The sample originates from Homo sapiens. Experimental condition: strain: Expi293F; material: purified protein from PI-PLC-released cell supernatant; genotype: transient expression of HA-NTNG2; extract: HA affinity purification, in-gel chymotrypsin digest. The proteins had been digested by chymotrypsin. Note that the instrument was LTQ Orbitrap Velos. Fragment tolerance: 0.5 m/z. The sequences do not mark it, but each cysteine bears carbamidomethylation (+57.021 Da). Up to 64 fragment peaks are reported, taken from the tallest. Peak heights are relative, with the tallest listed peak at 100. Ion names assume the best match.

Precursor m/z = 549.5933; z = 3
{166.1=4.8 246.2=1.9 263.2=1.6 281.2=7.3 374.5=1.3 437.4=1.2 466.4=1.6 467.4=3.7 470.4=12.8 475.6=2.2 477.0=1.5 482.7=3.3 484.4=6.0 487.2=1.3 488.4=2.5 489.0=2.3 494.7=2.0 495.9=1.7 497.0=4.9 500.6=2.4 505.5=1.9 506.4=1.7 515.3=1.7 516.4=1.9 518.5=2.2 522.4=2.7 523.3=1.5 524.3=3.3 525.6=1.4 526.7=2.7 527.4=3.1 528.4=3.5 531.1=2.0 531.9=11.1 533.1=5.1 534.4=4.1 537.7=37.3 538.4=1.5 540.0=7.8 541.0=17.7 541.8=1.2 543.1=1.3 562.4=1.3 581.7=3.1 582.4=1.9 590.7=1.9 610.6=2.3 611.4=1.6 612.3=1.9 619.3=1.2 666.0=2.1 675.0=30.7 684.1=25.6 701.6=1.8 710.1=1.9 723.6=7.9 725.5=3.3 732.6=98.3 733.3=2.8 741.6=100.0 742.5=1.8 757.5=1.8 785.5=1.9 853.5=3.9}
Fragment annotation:
166.1: y1
281.2: y2
467.4: y4
684.1: b14++
741.6: b15++
675.0: b14-H2O++
732.6: b15-H2O++
Proposed peptides:
1) EVKATAGDTHLGGEDF [0.99]
Modified residues: none
Calculated monoisotopic mass: 1645.7584 Da
Explained intensity: 56%
Bond coverage: 3 of 15
Observed mass: 1645.758 Da